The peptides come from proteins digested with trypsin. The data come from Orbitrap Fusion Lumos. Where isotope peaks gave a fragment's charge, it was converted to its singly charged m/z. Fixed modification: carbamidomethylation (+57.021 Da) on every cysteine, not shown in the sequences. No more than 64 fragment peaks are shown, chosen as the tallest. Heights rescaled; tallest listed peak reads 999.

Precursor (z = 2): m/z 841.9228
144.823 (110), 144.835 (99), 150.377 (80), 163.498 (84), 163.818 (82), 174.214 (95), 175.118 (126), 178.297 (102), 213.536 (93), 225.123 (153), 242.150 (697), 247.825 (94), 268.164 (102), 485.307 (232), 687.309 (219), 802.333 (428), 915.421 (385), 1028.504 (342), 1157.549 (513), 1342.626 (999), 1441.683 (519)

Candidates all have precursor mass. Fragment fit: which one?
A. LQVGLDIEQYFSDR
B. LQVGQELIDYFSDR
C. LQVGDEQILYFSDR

(B)

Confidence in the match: very high
What each peak is: {"y(1)": 175.12, "b(2)-NH3": 225.12, "b(2)": 242.15, "y(5)": 687.31, "y(6)": 802.33, "y(7)": 915.42, "y(8)": 1028.50, "y(9)": 1157.55, "y(11)": 1342.63, "y(12)": 1441.68}